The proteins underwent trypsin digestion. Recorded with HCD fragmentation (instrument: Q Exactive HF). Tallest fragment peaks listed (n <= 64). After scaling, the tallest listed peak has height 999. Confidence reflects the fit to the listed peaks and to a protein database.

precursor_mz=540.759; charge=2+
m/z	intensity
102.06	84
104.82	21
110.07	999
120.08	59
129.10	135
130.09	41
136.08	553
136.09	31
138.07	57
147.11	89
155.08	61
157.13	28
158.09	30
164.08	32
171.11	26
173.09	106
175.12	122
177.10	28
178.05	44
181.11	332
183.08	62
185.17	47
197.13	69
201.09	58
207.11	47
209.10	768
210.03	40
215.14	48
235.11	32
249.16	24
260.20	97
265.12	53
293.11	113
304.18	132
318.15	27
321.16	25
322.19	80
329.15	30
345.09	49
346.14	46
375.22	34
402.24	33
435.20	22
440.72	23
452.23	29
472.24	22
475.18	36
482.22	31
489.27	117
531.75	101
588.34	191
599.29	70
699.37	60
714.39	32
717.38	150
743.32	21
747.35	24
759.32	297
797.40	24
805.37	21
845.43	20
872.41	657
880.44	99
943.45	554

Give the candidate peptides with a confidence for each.
1. HAIC(cam)FNYR, 0.99

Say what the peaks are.
- imm. H, 110.07
- imm. F, 120.08
- imm. Y, 136.08
- y1-NH3, 158.09
- y1, 175.12
- a2, 181.11
- b2, 209.10
- b3-H2O, 304.18
- y2-NH3, 321.16
- b3, 322.19
- y3-NH3, 435.20
- y3, 452.23
- b4, 482.22
- precursor-H2O^2, 531.75
- y4, 599.29
- y5, 759.32
- y6, 872.41
- y7, 943.45

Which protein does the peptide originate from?
Gfo/Idh/MocA family oxidoreductase (KB449_19400, A0ABT6TK90, Cohnella hashimotonis), residues 119 to 126.

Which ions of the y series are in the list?
y1, y3, y4, y5, y6 and y7.

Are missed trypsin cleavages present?
It has none.

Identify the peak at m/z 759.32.
The signal at m/z 759.32 is annotated y5: the last 5 residues (CFNYR), charge 1+.